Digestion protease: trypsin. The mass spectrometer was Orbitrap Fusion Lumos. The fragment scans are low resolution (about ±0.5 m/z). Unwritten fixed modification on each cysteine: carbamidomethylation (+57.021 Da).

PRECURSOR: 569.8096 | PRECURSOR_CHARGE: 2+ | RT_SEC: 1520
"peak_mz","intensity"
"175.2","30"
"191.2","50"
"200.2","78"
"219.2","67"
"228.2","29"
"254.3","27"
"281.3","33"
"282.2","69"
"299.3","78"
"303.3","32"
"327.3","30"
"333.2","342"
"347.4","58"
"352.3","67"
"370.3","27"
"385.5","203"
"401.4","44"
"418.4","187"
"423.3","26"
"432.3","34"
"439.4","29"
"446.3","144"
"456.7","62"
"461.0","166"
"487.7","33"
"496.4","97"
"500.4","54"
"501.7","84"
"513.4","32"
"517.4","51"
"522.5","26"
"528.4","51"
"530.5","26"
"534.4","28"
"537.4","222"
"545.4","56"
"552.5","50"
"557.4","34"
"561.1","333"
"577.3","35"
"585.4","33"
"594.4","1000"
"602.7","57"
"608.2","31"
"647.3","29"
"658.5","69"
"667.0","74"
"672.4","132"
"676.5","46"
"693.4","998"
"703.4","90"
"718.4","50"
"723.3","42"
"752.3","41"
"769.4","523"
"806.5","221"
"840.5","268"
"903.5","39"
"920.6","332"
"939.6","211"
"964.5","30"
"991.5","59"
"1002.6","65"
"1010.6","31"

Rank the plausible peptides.
FANIVGPHQR - secure

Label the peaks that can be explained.
175.2 y1
191.2 a2
219.2 b2
303.3 y2
333.2 b3
418.4 a4
423.3 y3-NH3
446.3 b4
461.0 y8++
496.4 y9++
517.4 a5
528.4 b5-NH3
537.4 y4
545.4 b5
561.1 p-H2O++
577.3 y5-NH3
585.4 b6-NH3
594.4 y5
676.5 y6-NH3
693.4 y6
806.5 y7
903.5 y8-NH3
920.6 y8
964.5 b9
991.5 y9

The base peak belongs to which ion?
Peak m/z 594.4 -> y5: the last 5 residues (GPHQR), charge 1+.

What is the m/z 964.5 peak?
m/z 964.5 is b9: the first 9 residues (FANIVGPHQ), charge 1+.

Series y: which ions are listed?
y1, y2, y4, y5, y6, y7, y8 and y9.

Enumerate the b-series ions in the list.
b2, b3, b4, b5 and b9.